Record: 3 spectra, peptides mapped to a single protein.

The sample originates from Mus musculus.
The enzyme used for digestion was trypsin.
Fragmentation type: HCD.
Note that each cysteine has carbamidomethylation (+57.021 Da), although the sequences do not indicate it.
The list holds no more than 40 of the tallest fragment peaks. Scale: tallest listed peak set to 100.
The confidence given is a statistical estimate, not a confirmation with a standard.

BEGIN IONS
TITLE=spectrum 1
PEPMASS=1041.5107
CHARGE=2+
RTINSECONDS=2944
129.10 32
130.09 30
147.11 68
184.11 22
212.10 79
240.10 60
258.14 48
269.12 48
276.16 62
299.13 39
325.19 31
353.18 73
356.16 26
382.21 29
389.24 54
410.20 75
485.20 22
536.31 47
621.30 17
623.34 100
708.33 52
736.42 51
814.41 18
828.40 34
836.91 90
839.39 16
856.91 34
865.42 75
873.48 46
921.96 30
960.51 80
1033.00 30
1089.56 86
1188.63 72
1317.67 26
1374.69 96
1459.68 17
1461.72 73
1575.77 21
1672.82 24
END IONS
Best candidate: [-17.0265]-QQLGPNSGEVESHLSFLEK, probability 0.99
Peaks accounted for: 147.11 = y1; 276.16 = y2; 389.24 = y3; 536.31 = y4; 623.34 = y5; 736.42 = y6; 873.48 = y7; 960.51 = y8; 1089.56 = y9; 1188.63 = y10; 1317.67 = y11; 1374.69 = y12; 1461.72 = y13; 1575.77 = y14; 1672.82 = y15; 836.91 = y15++; 865.42 = y16++; 921.96 = y17++; 240.10 = b2; 353.18 = b3; 410.20 = b4; 621.30 = b6; 708.33 = b7; 1459.68 = b14; 129.10 = y1-H2O; 130.09 = y1-NH3; 258.14 = y2-H2O; 828.40 = y15-NH3++; 856.91 = y16-NH3++; 212.10 = a2; 325.19 = a3; 382.21 = a4; 1033.00 = parent-NH3++; 269.12 = int. GPN; 299.13 = int. PNS; 356.16 = int. GPNS; 485.20 = int. PNSGE

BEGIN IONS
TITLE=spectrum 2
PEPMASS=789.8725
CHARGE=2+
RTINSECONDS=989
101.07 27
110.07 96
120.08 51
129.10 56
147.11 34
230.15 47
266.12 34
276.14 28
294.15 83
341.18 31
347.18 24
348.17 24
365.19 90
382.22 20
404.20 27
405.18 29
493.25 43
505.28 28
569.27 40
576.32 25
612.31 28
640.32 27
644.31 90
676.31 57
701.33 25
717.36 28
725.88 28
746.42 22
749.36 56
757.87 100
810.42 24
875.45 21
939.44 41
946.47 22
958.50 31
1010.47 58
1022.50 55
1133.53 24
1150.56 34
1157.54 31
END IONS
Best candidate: LNHQM[+15.9949]EGLAFQM[+15.9949]K, probability 0.99
Peaks accounted for: 147.11 = y1; 294.15 = y2; 569.27 = y4; 810.42 = y7; 676.31 = y11++; 365.19 = b3; 493.25 = b4; 939.44 = b8; 1010.47 = b9; 1157.54 = b10; 129.10 = y1-H2O; 230.15 = y2-CH4SO; 276.14 = y2-H2O; 404.20 = y3-H2O; 405.18 = y3-NH3; 505.28 = y4-CH4SO; 576.32 = y5-CH4SO; 746.42 = y7-CH4SO; 1022.50 = y9-CH4SO; 1150.56 = y10-CH4SO; 644.31 = y11-CH4SO++; 347.18 = b3-H2O; 348.17 = b3-NH3; 946.47 = b9-CH4SO; 757.87 = parent-CH4SO++; 266.12 = int. HQ; 101.07 = immonium Q; 110.07 = immonium H; 120.08 = immonium F

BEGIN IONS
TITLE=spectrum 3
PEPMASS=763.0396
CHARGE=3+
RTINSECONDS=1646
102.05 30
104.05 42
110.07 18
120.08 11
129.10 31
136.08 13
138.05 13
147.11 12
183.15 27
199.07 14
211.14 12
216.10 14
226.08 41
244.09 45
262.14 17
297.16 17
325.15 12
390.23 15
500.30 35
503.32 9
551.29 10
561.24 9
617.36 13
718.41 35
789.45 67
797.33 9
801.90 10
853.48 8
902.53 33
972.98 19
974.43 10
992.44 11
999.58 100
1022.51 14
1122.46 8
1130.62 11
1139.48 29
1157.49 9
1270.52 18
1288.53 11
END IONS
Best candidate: ENVDNLHTSM[+15.9949]MPLATNLKDK, probability 0.99
Peaks accounted for: 147.11 = y1; 262.14 = y2; 390.23 = y3; 503.32 = y4; 617.36 = y5; 718.41 = y6; 789.45 = y7; 902.53 = y8; 999.58 = y9; 500.30 = y9++; 1130.62 = y10; 801.90 = y14++; 972.98 = y17++; 1022.51 = y18++; 244.09 = b2; 1157.49 = b10; 1288.53 = b11; 129.10 = y1-H2O; 226.08 = b2-H2O; 325.15 = b3-H2O; 992.44 = b9-H2O; 1139.48 = b10-H2O; 1270.52 = b11-H2O; 102.05 = a1; 216.10 = a2; 183.15 = int. PL-CO; 211.14 = int. PL; 104.05 = immonium M; 110.07 = immonium H

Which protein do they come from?
Apolipoprotein A-IV (Apoa4, P06728).

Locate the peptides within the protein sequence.
ENVDNLHTSMMPLATNLKDK (170-189), LNHQMEGLAFQMK (234-246), QQLGPNSGEVESHLSFLEK (327-345).

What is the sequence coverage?
52 of 395 amino acid residues (13%).